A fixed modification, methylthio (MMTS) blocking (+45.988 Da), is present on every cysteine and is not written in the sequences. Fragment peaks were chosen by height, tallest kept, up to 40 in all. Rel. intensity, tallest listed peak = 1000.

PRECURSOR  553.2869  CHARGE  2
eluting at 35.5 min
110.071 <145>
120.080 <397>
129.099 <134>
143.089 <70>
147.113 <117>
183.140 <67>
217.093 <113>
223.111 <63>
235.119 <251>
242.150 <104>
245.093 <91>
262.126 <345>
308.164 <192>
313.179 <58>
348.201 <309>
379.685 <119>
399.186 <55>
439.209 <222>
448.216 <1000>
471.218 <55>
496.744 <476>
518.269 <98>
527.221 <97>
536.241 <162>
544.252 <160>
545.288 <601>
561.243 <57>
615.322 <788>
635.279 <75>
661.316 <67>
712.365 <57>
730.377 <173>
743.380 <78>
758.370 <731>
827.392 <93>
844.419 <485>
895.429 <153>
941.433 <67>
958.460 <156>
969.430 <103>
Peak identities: 110.07 [imm. H], 147.11 [y1], 235.12 [int. PH], 348.20 [b3], 379.69 [y7²⁺], 439.21 [y8-H2O²⁺], 448.22 [y8²⁺], 496.74 [y9²⁺], 661.32 [y6], 712.37 [b7-H2O], 730.38 [b7], 758.37 [y7], 827.39 [b8-H2O], 895.43 [y8], 941.43 [b9-H2O]
Putative IDs: {"IPHPAVDDNK": 0.99}
Formula: C48H76N14O16
Error: +2.6 ppm
Matched intensity: 46%
Source protein: Uncharacterized protein (POCTA_138.1.T0090058, A0A8S1SCR8)
Protein positions: 5588-5597

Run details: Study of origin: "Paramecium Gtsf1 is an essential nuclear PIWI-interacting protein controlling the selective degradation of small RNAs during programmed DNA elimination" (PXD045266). The biological source of the sample is Paramecium triaurelia. The study asks how germline-specific scnRNAs are selected during programmed DNA elimination in Paramecium and identifies Gtsf1 as a Ptiwi09 partner. For the proteomics, 3xFLAG-Ptiwi09-expressing cells and non-transformed control cells near the onset of autogamy were used for anti-FLAG immunoprecipitation. Co-purified proteins were compared by label-free MS: four Ptiwi09 IP replicates against two control IP replicates. Sample conditions: strain: 51; material: whole cells; time: about 1.5 h before onset of autogamy; extract: anti-FLAG immunoprecipitation. Enzyme: trypsin. MS/MS acquired on LTQ Orbitrap Elite.